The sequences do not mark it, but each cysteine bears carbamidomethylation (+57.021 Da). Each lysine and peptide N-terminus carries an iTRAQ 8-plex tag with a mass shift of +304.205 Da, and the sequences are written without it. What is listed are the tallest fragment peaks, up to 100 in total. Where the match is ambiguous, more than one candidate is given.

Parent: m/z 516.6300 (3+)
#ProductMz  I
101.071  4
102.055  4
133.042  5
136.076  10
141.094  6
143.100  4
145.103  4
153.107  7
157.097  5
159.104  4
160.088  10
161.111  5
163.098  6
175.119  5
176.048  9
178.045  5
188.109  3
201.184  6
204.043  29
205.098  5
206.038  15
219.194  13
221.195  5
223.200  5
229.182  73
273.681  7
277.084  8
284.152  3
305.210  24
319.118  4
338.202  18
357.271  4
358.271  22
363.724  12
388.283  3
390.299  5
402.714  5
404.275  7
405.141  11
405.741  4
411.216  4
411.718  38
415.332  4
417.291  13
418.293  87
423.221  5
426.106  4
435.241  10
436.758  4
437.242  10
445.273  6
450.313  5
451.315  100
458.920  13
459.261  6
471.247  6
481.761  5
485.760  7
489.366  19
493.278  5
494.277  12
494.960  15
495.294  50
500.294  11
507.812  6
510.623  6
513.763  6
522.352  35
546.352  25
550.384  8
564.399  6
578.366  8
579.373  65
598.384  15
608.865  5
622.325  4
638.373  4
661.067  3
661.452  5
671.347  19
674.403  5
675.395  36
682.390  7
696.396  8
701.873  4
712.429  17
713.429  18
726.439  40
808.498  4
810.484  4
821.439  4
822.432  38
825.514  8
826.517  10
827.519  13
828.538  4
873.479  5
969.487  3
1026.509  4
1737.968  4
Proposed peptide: LQQ(deam)M(ox)FGAK
ID confidence: almost certain
Mods: deamidation on Q3 and oxidation on M4 | Molecular formula: C55[13C]14H114N16[15N]2O19S | Precursor mass error: +2.8 ppm | Explained intensity: 44% | Bond coverage: 7 of 7 | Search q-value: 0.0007 | Source protein: LL-diaminopimelate aminotransferase (PTTT1_LOCUS19974, A0A8J9T4L1) | Location: 149-156 | Taxon: Phaeodactylum tricornutum
Peaks accounted for: y1 (451.315) | y2 (522.352) | y3 (579.373) | y4 (726.439) | y4^2 (363.724) | y5 (873.479) | y5^2 (437.242) | b1 (418.293) | b2 (546.352) | b3 (675.395) | b4 (822.432) | b5 (969.487) | b6 (1026.509) | a1 (390.299) | precursor-CH4SO^3 (495.294) | precursor-H2O^3 (510.623) | int QQ(deam)M(ox) (405.141) | immonium Q (101.071) | intact tag (305.210)

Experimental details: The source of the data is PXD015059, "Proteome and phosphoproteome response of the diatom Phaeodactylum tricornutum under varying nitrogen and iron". Origin (species): Phaeodactylum tricornutum. Sample conditions: material: cells. The digest was prepared with trypsin. The data come from LTQ Orbitrap Velos.